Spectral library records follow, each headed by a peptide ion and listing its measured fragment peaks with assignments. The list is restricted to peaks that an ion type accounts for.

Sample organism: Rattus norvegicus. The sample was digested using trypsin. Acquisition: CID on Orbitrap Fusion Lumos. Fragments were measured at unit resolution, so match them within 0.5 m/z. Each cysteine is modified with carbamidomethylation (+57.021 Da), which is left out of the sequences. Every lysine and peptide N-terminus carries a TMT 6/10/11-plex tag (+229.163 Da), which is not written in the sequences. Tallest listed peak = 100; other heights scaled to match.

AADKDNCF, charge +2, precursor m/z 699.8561
{301.2, 4.5} [b1];{344.2, 2.7} [a2];{372.3, 4.2} [b2];{480.3, 100.0} [b5²⁺];{487.3, 53.6} [b3];{537.4, 13.1} [b6²⁺];{549.7, 3.9} [y7²⁺];{617.4, 31.8} [b7²⁺]
{691.3, 34.9} [precursor-H2O²⁺];{895.5, 3.1} [y5-NH3];{912.4, 55.9} [y5];{913.4, 6.2} [y5 13C];{959.5, 6.3} [b5];{1027.4, 9.1} [y6];{1098.5, 15.7} [y7]
Confidence: almost certain